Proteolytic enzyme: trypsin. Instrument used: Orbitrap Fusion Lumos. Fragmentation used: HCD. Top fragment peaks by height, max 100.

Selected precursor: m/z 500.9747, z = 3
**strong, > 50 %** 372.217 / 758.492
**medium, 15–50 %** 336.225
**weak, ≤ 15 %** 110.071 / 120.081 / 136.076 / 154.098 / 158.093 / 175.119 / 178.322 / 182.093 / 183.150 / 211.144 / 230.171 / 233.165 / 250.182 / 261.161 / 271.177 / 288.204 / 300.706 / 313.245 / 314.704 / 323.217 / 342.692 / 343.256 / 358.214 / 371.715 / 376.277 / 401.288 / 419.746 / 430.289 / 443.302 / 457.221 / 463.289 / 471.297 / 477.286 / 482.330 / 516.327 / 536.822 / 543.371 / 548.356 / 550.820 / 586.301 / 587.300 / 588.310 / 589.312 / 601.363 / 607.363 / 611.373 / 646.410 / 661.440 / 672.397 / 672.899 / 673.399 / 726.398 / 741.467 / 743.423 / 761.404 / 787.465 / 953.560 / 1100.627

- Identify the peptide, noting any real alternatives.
  [TMT6plex]-IREDPLFIIR (prob. 0.99)

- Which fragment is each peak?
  [(120.081, "immonium F"), (158.093, "y1-NH3"), (175.119, "y1"), (183.150, "internal-PL-CO"), (211.144, "internal-PL"), (230.171, "cleaved tag"), (233.165, "internal-LF-CO"), (250.182, "b2(2+)"), (261.161, "internal-LF"), (271.177, "y2-NH3"), (288.204, "y2"), (314.704, "b3(2+)"), (343.256, "b1"), (358.214, "internal-PLF"), (372.217, "b4(2+)"), (401.288, "y3"), (471.297, "internal-PLFI"), (477.286, "b6(2+)"), (482.330, "b2-NH3"), (548.356, "y4"), (550.820, "b7(2+)"), (607.363, "b8(2+)"), (611.373, "b3-NH3"), (661.440, "y5"), (726.398, "b4-NH3"), (741.467, "y6-NH3"), (743.423, "b4"), (758.492, "y6"), (953.560, "b6"), (1100.627, "b7")]

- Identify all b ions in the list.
  b1, b2, b3, b4, b6, b7 and b8.

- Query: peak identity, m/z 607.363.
  m/z 607.363 is due to b8(2+), that is, the first 8 residues (IREDPLFI), charge 2+.